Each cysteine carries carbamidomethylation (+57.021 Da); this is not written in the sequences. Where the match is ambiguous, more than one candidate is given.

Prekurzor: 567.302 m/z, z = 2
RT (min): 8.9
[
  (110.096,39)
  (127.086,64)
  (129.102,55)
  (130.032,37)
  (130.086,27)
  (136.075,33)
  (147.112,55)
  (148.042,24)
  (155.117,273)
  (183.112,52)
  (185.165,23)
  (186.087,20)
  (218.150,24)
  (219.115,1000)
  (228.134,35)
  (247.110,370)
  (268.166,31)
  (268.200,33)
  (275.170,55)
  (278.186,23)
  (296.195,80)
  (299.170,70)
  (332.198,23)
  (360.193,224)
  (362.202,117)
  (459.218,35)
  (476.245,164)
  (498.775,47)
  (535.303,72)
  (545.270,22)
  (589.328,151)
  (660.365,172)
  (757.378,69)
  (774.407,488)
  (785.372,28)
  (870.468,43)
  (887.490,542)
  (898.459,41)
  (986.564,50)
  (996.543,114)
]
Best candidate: M[Oxidation]VINALNSGAK
Certainty: 0.99
Could also be: none close
PTMs: oxidation on M1 | Theoretical neutral mass: 1132.5910 Da | Bond coverage: 10 of 10 | Organism: Dictyostelium discoideum | Observed mass: 1132.589 Da
Ions assigned:
| m/z | ion |
|---|---|
| 129.102 | y1-H2O |
| 130.086 | y1-NH3 |
| 147.112 | y1 |
| 183.112 | b2-CH4SO |
| 186.087 | NA internal |
| 218.150 | y2 |
| 219.115 | a2 |
| 228.134 | IN internal |
| 247.110 | b2 |
| 275.170 | y3 |
| 296.195 | b3-CH4SO |
| 299.170 | INA internal |
| 332.198 | a3 |
| 360.193 | b3 |
| 362.202 | y4 |
| 459.218 | y5-NH3 |
| 476.245 | y5 |
| 535.303 | p-CH4SO 2+ |
| 545.270 | b5 |
| 589.328 | y6 |
| 660.365 | y7 |
| 757.378 | y8-NH3 |
| 774.407 | y8 |
| 870.468 | y9-NH3 |
| 887.490 | y9 |
| 986.564 | y10 |

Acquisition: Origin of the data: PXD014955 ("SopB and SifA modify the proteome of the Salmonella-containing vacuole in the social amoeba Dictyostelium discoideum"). The study covers Dictyostelium discoideum and Salmonella enterica subsp. enterica serovar Typhimurium str. 14028S. The sample: fraction: gel slice 5. Cleaved with trypsin. Fragment spectra were generated by HCD and measured on Q Exactive.